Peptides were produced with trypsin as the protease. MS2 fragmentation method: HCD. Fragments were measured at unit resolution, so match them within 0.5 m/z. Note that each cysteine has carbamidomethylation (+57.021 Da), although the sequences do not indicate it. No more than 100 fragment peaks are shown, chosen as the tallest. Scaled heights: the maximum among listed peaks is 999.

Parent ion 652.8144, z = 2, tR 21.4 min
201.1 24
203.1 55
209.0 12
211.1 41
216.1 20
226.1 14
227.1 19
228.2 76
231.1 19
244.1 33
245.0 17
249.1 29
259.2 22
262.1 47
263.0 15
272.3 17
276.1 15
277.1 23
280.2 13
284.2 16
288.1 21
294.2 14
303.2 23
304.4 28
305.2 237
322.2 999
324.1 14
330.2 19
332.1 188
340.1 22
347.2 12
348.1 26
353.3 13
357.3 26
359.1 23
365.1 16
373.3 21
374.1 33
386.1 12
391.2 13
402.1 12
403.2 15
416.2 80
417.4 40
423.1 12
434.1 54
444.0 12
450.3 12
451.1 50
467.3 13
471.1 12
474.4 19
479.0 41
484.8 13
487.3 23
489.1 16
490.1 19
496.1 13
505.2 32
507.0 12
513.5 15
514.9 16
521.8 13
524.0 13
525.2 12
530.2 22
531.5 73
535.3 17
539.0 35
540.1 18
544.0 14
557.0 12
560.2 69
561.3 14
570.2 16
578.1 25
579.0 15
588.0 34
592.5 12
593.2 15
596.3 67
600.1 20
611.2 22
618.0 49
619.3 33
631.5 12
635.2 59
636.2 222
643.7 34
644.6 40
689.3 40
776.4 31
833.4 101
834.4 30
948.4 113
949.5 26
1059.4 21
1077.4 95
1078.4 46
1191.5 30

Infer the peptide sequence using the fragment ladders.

Given a precursor m/z of 652.8144 and a charge of 2+, the neutral mass equals 1303.614 Da.

y series | from C-terminus | start H2O + H+ (19.018):
y2 303.2: +284.2 = tentatively F + H, or H + M(+15.99), or K/Q + R, order unknown
y3 374.1: +70.9 = A
y4 560.2: +186.1 = W
y5 689.3: +129.1 = E
y6 776.4: +87.1 = S
y7 833.4: +57.0 = G
y8 948.4: +115.0 = D
y9 1077.4: +129.0 = E
y10 1191.5: +114.1 = N
The last y ion falls 113.1 short of MH+, which corresponds to L/I

These singly charged ions give only part of the sequence: LNEDGSEWA[284.2]. L = Leu or Ile.

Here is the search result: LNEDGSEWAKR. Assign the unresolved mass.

Gap 284.2 -> KR (284.196)
Its calculated mass is 1303.616 Da, and the precursor gives 1303.614.

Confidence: 0.99
Labelled peaks:
ion	m/z
b2-NH3+	211.1
b2+	228.2
y2+	303.2
b3-NH3+	340.1
y3+	374.1
y4+	560.2
y4+ iso1	561.3
y10++	596.3
y5+	689.3
y6+	776.4
y7+	833.4
y7+ iso1	834.4
y8+	948.4
y8+ iso1	949.5
y9-H2O+	1059.4
y9+	1077.4
y9+ iso1	1078.4
y10+	1191.5